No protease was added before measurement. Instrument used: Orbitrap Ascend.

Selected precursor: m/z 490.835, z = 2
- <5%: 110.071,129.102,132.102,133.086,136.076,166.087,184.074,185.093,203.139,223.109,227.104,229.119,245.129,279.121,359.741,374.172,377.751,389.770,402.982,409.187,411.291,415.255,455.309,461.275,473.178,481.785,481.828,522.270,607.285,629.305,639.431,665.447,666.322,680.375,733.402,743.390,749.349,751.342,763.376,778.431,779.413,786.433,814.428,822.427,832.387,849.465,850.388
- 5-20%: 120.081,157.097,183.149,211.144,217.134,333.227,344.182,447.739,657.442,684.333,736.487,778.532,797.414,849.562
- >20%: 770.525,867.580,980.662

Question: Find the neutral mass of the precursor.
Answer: Subtract 1.00728 from the m/z and multiply the result by 2: 979.655 Da.

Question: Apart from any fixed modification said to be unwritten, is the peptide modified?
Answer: No reportable modification.

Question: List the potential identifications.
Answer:
* LPLARVKAL, 98%

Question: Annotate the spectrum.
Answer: 132.102 is y1, 183.149 is a2, 203.139 is y2, 211.144 is b2, 389.770 is b7 2+, 455.309 is int ARVK, 481.828 is parent-H2O 2+, 657.442 is y6, 665.447 is int PLARVK, 770.525 is y7, 778.532 is b7, 849.562 is b8, 867.580 is y8, 980.662 is parent
Likely also present: SPLGDHVGSL (2+), giving 185.093 is b2, 607.285 is b6, 684.333 is y7, 763.376 is b8, 797.414 is y8